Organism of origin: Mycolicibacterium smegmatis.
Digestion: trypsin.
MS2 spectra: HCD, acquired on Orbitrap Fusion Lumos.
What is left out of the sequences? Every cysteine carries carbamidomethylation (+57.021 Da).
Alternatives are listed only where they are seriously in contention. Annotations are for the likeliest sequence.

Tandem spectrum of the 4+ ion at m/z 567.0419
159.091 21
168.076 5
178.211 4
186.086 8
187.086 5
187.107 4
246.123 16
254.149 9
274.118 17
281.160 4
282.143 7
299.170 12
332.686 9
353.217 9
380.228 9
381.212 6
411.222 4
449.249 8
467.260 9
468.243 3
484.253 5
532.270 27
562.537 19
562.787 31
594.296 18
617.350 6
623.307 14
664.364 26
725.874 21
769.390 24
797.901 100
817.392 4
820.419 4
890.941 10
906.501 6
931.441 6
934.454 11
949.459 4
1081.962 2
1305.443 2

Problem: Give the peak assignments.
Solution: {"159.09": "immonium W", "168.08": "b2-H2O", "186.09": "b2", "187.11": "internal VS", "246.12": "internal SW-CO", "254.15": "internal PGV", "274.12": "internal SW", "281.16": "b3-H2O", "282.14": "b3-NH3", "299.17": "b3", "332.69": "y6++", "380.23": "b4-H2O", "381.21": "b4-NH3", "411.22": "y3", "467.26": "b5-H2O", "468.24": "b5-NH3", "484.25": "y13+++", "532.27": "y15+++", "562.54": "prec-H2O++++", "562.79": "prec-NH3++++", "594.30": "y16+++", "617.35": "y11++", "623.31": "y17+++", "664.36": "y6", "725.87": "y13++", "769.39": "y14++", "797.90": "y15++", "890.94": "y16++", "906.50": "y8", "934.45": "y17++"}

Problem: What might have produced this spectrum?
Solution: {"QGIVSWGSGCAQKNKPGVYTK": "99%"}

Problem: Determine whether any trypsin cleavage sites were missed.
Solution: 1, on the C-terminal side of K13.